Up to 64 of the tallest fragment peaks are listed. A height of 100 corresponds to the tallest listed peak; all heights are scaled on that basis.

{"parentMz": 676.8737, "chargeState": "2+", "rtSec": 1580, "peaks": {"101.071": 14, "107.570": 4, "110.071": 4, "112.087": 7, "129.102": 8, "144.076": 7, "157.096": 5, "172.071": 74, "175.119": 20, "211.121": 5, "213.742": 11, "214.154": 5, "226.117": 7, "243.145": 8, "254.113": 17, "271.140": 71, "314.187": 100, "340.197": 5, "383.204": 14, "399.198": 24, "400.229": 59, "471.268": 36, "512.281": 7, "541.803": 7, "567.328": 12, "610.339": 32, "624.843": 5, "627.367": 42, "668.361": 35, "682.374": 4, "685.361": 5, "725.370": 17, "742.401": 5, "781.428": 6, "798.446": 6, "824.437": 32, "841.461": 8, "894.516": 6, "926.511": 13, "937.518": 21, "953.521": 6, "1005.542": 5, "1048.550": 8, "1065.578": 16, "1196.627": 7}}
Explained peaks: [(175.119, "y1 +R"), (400.229, "y4 +PAG"), (627.367, "y6 +AR"), (314.187, "y6^2+"), (742.401, "y7 +D"), (841.461, "y8 +V"), (541.803, "y10^2+ +QL"), (172.071, "b2 +NG"), (271.140, "b3 +V"), (399.198, "b4 +Q"), (512.281, "b5 +L"), (953.521, "b9"), (383.204, "y4-17"), (610.339, "y6-17"), (725.370, "y7-17"), (824.437, "y8-17"), (937.518, "y9-17"), (1065.578, "y10-17"), (254.113, "b3-17"), (144.076, "a2"), (243.145, "a3"), (668.361, "precursor-17^2+"), (129.102, "int(GV-28)"), (157.096, "int(GV)"), (226.117, "int(PAG)"), (101.071, "Imm-Q"), (112.087, "Imm-R-17")]
Putative IDs:
- NGVQLVDARPAGR, probability 99%
PTMs: none
Monoisotopic mass: 1351.7320 Da
Matched intensity: 82%
Bond coverage: 8 of 12
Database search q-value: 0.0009

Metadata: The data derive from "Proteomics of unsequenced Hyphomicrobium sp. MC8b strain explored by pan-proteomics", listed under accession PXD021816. Source organism: Hyphomicrobium sp. MC8b. Recorded for this sample: strain: MC8b; material: cells; medium: mineral minimal medium; time: exponential phase; genome: PRJEB40967. Digestion enzyme: trypsin. The instrument used was Q Exactive HF.